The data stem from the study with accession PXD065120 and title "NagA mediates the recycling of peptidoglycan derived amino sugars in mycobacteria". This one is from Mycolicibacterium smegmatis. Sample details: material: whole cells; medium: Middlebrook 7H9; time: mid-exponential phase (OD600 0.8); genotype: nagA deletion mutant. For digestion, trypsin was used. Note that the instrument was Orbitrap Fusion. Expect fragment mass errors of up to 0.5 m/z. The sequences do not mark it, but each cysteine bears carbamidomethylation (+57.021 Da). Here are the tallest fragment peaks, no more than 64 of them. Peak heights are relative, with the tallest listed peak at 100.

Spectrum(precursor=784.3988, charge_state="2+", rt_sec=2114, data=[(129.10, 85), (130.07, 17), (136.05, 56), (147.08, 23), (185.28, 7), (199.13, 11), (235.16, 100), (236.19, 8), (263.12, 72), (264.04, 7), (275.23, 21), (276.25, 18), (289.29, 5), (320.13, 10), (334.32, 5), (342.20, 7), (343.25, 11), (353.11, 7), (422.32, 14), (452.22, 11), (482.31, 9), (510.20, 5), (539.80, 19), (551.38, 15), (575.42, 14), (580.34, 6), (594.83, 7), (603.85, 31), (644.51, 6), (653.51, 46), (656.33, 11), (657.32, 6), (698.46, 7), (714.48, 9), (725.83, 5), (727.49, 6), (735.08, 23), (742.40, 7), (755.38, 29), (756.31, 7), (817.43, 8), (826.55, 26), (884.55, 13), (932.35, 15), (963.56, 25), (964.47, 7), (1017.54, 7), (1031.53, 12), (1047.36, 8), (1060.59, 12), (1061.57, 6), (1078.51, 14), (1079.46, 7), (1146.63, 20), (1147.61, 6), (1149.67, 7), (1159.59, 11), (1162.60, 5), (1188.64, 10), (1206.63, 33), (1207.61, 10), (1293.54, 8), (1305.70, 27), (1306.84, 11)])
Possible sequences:
* VYVGADHAGFEFKK | 0.99
Modifications: none; Formula: C74H106N18O20; Precursor error: -0.0 ppm; Bonds covered: 13 of 13; Source protein: Ribose-5-phosphate isomerase B (MSMEI_4566, I7FQK1); Protein's organism: Mycolicibacterium smegmatis; Precursor neutral mass: 1566.783 Da; Order taken from the database: none
Ions assigned:
129.10 → y1-H2O
136.05 → immonium Y
147.08 → y1
235.16 → a2
263.12 → b2
275.23 → y2
334.32 → a3
422.32 → y3
482.31 → y8++
539.80 → y9++
551.38 → y4
575.42 → y10++
594.83 → y11-H2O++
603.85 → y11++
644.51 → y12-H2O++
653.51 → y12++
698.46 → y5
735.08 → y13++
742.40 → b7
755.38 → y6
756.31 → y6 M+1
826.55 → y7
963.56 → y8
964.47 → y8 M+1
1017.54 → b10
1060.59 → y9-H2O
1078.51 → y9
1079.46 → y9 M+1
1146.63 → b11
1147.61 → b11 M+1
1149.67 → y10
1188.64 → y11-H2O
1206.63 → y11
1207.61 → y11 M+1
1293.54 → b12
1305.70 → y12
1306.84 → y12 M+1